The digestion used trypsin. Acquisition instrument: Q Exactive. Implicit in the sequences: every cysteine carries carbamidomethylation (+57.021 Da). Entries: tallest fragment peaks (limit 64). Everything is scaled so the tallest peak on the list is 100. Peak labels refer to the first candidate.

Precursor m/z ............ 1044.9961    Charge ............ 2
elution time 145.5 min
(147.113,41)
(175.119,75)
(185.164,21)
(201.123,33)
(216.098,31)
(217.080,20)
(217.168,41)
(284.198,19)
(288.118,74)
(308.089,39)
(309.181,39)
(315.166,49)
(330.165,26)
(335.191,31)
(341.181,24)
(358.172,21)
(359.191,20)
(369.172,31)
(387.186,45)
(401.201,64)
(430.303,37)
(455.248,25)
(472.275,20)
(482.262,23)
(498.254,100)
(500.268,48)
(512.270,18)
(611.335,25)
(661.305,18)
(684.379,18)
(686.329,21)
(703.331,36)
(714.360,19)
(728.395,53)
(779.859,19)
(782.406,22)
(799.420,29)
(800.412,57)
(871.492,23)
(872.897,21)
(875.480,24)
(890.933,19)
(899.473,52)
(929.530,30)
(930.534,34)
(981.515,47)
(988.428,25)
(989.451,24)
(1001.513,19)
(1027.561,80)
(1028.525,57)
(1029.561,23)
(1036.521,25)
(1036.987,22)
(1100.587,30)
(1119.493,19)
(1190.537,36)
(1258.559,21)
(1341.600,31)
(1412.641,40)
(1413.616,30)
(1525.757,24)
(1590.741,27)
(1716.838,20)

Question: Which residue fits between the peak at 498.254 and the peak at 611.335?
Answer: The observed gap, 113.081, agrees with the residue mass of leucine or isoleucine (L/I), 113.084.

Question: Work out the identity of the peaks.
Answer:
147.113  y1
201.123  b2
330.165  b3
335.191  y3
401.201  b4
472.275  a5
482.262  b5-H2O
498.254  y4
500.268  b5
611.335  y5
1258.559  y10
1341.600  y11-CH4SO

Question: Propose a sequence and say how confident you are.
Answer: ISEAVLAM(+15.99)QENM(+15.99)EIYTSK, confident

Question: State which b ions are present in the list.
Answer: b2, b3, b4 and b5.

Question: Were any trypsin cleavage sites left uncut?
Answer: None were missed.

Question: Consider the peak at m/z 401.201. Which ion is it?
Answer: At m/z 401.201 the ion is b4, which denotes the first 4 residues (ISEA), charge 1+.

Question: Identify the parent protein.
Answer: Glypican-1 (gpc1, F1QCC6), residues 320 to 337.